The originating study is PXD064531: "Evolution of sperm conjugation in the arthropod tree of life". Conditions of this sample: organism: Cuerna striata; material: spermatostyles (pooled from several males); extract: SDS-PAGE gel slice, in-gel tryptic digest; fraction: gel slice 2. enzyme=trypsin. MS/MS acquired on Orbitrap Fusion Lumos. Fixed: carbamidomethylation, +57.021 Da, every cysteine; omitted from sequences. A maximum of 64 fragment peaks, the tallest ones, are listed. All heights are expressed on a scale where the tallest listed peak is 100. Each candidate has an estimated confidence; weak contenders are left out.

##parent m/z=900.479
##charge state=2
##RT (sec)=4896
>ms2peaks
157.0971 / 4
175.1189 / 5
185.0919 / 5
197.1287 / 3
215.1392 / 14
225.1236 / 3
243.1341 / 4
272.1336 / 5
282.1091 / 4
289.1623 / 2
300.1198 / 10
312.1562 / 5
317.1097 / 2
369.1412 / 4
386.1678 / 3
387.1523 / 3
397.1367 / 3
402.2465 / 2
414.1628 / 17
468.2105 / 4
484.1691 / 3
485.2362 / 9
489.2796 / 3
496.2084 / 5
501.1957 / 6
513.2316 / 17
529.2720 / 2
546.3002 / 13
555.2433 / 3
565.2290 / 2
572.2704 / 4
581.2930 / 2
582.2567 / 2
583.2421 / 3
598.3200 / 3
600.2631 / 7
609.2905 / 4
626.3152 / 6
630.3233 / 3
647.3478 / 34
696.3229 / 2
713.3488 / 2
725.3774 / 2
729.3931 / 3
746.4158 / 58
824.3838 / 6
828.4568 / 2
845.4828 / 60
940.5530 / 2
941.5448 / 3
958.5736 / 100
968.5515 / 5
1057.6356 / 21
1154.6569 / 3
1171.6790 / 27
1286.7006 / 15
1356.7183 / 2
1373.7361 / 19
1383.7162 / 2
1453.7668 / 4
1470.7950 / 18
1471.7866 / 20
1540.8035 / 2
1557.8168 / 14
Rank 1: EISPSDNVLVVTGSINR
Match probability: 99%
Mods: none; Calculated monoisotopic mass: 1798.9425 Da; Neutral mass: 1798.943 Da; Order not shown by the fragments: E1-I2
Peak labels: 175.1189 -> y1 | 289.1623 -> y2 | 402.2465 -> y3 | 489.2796 -> y4 | 546.3002 -> y5 | 647.3478 -> y6 | 746.4158 -> y7 | 845.4828 -> y8 | 958.5736 -> y9 | 1057.6356 -> y10 | 1171.6790 -> y11 | 1286.7006 -> y12 | 1373.7361 -> y13 | 1470.7950 -> y14 | 1557.8168 -> y15 | 243.1341 -> b2 | 272.1336 -> y2-NH3 | 529.2720 -> y5-NH3 | 630.3233 -> y6-NH3 | 729.3931 -> y7-NH3 | 828.4568 -> y8-NH3 | 940.5530 -> y9-H2O | 941.5448 -> y9-NH3 | 1154.6569 -> y11-NH3 | 1356.7183 -> y13-NH3 | 1453.7668 -> y14-NH3 | 1540.8035 -> y15-NH3 | 225.1236 -> b2-H2O | 312.1562 -> b3-H2O | 824.3838 -> b8-H2O | 215.1392 -> a2 | 157.0971 -> internal SP-CO | 185.0919 -> internal SP | 282.1091 -> internal PSD-H2O | 300.1198 -> internal PSD | 317.1097 -> internal SDN | 387.1523 -> internal SPSD | 414.1628 -> internal PSDN | 513.2316 -> internal PSDNV | 626.3152 -> internal PSDNVL | 1471.7866 -> y14 isotope